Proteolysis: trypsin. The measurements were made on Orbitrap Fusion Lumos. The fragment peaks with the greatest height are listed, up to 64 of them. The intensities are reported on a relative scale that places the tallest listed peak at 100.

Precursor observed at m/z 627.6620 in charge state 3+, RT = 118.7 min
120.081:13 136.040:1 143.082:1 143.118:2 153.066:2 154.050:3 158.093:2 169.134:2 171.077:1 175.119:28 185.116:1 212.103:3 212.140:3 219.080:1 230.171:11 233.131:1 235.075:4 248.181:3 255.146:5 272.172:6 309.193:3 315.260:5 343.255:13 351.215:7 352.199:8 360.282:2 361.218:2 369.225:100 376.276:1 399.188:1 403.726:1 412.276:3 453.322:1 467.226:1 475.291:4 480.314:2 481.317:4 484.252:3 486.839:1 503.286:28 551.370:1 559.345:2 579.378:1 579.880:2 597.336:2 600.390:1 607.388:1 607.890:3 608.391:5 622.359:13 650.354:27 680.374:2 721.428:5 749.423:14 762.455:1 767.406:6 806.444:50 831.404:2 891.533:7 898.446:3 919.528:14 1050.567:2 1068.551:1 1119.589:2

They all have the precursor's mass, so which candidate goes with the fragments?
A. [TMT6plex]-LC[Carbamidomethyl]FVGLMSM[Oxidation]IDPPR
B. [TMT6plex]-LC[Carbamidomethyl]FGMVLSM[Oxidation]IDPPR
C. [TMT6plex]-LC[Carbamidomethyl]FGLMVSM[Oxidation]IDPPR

A, that is, [TMT6plex]-LC[Carbamidomethyl]FVGLMSM[Oxidation]IDPPR. How many b and y ions does each candidate match? 14 for A, 11 for B and 11 for C.

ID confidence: firm, 99%
Fragment matches: 120.081 Imm-F | 158.093 y1-NH3 | 175.119 y1 | 185.116 y3^2 | 219.080 int. MS | 230.171 intact tag | 235.075 int. SM[Oxidation] | 255.146 y2-NH3 | 272.172 y2 | 315.260 a1 | 343.255 b1 | 351.215 y3-H2O | 352.199 y3-NH3 | 369.225 y3 | 467.226 y4-NH3 | 475.291 a2 | 484.252 y4 | 503.286 b2 | 597.336 y5 | 622.359 a3 | 650.354 b3 | 680.374 y6-CH4SO | 721.428 a4 | 749.423 b4 | 767.406 y7-CH4SO | 806.444 b5 | 831.404 y7 | 891.533 a6 | 898.446 y8-CH4SO | 919.528 b6 | 1050.567 b7 | 1068.551 y10-CH4SO | 1119.589 b8-H2O